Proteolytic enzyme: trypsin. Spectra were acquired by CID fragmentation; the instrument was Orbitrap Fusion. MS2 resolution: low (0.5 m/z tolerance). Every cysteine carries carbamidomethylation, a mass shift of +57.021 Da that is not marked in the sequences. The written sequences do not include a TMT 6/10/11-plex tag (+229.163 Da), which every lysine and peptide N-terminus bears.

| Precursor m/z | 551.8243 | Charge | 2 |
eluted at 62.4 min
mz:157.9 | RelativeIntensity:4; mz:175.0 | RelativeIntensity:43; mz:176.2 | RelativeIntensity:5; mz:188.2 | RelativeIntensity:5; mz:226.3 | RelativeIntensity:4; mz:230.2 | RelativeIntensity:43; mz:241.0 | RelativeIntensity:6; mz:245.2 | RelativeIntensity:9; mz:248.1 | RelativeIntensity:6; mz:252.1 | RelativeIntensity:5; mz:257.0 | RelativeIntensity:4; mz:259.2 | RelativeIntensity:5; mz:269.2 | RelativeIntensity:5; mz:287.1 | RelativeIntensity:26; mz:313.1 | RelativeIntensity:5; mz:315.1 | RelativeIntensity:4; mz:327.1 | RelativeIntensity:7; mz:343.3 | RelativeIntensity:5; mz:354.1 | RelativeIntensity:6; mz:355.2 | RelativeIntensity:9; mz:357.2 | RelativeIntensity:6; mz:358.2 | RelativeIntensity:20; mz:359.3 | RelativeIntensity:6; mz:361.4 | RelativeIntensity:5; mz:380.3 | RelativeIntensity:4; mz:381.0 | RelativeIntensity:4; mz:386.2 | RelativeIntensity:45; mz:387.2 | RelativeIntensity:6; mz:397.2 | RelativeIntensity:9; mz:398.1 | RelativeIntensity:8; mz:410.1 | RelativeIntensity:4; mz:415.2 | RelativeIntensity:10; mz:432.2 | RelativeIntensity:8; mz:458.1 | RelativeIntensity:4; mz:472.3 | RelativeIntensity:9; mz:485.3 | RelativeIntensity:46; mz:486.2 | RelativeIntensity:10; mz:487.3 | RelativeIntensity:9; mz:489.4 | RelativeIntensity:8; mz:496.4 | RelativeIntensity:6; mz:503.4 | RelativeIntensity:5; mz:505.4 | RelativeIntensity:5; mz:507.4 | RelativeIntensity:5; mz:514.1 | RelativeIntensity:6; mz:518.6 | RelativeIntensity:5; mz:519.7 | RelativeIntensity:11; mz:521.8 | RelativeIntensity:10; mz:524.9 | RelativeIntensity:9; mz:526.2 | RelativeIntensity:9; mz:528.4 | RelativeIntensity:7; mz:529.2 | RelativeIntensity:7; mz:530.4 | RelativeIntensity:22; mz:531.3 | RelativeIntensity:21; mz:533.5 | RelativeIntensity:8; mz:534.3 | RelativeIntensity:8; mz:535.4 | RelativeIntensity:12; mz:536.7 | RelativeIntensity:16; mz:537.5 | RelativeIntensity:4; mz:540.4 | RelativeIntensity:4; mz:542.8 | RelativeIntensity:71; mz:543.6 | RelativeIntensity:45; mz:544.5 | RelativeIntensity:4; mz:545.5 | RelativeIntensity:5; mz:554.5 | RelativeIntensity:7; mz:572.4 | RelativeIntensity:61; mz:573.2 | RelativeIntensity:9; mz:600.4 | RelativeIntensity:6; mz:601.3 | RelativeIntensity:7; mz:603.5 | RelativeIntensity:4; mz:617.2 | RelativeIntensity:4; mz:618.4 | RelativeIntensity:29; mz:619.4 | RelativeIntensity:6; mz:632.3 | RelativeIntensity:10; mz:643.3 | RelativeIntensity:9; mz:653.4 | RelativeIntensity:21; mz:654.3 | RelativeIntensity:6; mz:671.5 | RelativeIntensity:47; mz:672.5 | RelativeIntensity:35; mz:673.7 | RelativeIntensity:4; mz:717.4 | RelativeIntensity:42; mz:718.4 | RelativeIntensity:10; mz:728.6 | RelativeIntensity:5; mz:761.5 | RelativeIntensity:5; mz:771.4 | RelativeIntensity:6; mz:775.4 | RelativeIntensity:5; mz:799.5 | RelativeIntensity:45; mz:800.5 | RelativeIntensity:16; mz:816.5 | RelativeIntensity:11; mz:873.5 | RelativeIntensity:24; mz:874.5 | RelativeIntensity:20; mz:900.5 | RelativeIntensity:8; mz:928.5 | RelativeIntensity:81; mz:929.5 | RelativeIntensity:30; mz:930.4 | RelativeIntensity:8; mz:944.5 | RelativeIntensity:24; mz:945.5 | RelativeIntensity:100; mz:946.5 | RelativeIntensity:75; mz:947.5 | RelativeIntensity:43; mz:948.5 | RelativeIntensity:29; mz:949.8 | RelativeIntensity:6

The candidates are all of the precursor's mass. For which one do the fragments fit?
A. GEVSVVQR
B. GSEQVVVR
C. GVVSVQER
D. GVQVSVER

It is C, GVVSVQER. Series b and y, matched ions: 5 for A, 7 for B, 14 for C and 10 for D.

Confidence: confident, 99%
Annotation: 175.0 -> y1, 259.2 -> a1, 287.1 -> b1 or y2-NH3, 358.2 -> a2, 386.2 -> b2, 387.2 -> b2 isotope, 415.2 -> y3-NH3, 432.2 -> y3, 485.3 -> b3, 486.2 -> b3 isotope, 542.8 -> precursor-H2O++, 572.4 -> b4, 573.2 -> b4 isotope, 600.4 -> y5-H2O, 601.3 -> y5-NH3, 618.4 -> y5, 619.4 -> y5 isotope, 653.4 -> b5-H2O, 654.3 -> b5-H2O isotope, 671.5 -> b5, 717.4 -> y6, 718.4 -> y6 isotope, 799.5 -> b6, 800.5 -> b6 isotope, 816.5 -> y7, 900.5 -> a7, 928.5 -> b7, 929.5 -> b7 isotope